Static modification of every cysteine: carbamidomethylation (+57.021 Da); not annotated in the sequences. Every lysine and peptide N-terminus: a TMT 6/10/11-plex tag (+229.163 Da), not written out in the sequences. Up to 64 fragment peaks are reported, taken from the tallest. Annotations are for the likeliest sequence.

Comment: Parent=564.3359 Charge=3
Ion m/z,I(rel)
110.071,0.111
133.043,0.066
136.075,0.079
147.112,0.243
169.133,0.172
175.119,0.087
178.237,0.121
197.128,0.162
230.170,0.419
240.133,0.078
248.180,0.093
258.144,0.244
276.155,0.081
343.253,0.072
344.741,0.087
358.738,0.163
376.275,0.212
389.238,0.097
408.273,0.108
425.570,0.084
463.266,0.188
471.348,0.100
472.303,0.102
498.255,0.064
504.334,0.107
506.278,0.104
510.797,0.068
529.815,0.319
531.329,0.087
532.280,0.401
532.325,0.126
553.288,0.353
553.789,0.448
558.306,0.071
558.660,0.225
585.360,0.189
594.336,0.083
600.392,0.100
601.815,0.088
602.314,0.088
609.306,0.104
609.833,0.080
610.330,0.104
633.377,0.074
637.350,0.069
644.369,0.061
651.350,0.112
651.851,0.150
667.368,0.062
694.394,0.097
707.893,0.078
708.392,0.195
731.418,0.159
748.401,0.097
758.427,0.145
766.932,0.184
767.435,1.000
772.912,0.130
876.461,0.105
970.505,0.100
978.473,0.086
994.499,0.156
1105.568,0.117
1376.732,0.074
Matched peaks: cleaved tag at 230.170 | b2(2+) at 358.738 | y1 at 376.275 | b3(2+) at 408.273 | b4(2+) at 472.303 | y2 at 504.334 | b5(2+) at 529.815 | parent-NH3(3+) at 558.660 | b6(2+) at 594.336 | y3 at 633.377 | y4 at 748.401 | y5 at 876.461
Match: KEVQDEQK (high, 99%)
PTMs: only the fixed ones; Monoisotopic mass: 1689.9870 Da; Error: -0.7 ppm; Explained intensity: 21%; From protein: NAD(P)H dehydrogenase [quinone] 1 (NQO1, A0ABI7WB18); Measured neutral mass: 1689.986 Da

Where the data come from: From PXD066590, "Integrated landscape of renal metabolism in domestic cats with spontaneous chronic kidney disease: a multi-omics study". The sample was prepared from Felis catus. Experimental condition: material: kidney cortex. Protease for the digest: trypsin. Data acquired on Orbitrap Fusion Lumos.